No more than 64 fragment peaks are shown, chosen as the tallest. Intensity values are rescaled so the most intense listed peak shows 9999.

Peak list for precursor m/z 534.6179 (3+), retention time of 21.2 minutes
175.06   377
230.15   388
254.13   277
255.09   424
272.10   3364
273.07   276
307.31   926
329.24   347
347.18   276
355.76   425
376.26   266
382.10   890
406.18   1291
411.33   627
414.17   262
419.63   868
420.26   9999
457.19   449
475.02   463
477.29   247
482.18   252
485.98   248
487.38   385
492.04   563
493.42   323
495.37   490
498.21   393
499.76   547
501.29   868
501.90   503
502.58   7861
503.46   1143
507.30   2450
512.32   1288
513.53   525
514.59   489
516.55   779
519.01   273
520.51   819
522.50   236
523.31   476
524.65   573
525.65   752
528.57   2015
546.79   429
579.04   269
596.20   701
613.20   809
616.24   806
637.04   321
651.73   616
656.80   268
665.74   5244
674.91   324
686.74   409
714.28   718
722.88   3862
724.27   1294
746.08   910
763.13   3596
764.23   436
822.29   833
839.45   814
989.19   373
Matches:
* [TMT6plex]-VQRPEPSC[Trioxidation]RPR - very likely
Elemental formula: C62[13C]4H113N22[15N]O21S | Calculated monoisotopic mass: 1600.8307 Da | Mass error: +0.8 ppm | Cleavages seen: 7 of 10 | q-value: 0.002 | Taxon: Mus musculus
What each peak is:
| m/z | ion |
|---|---|
| 175.06 | y1 +R |
| 272.10 | y2 +P |
| 763.13 | y6 |
| 382.10 | y6++ |
| 495.37 | y8++ +PE |
| 329.24 | b1 +[TMT6plex]-V |
| 457.19 | b2 +Q |
| 613.20 | b3 +R |
| 307.31 | b3++ |
| 839.45 | b5 +PE |
| 420.26 | b5++ |
| 512.32 | b7++ +PS |
| 665.74 | b9++ +C[Trioxidation]R |
| 714.28 | b10++ +P |
| 528.57 | precursor-H2O+++ |
| 764.23 | y6 isotope |

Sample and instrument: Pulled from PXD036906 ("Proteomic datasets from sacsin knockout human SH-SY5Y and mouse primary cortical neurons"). The sample analysed here came from Mus musculus. For digestion, trypsin was used. Fragmentation used: CID. The fragment scans are low resolution (about ±0.5 m/z).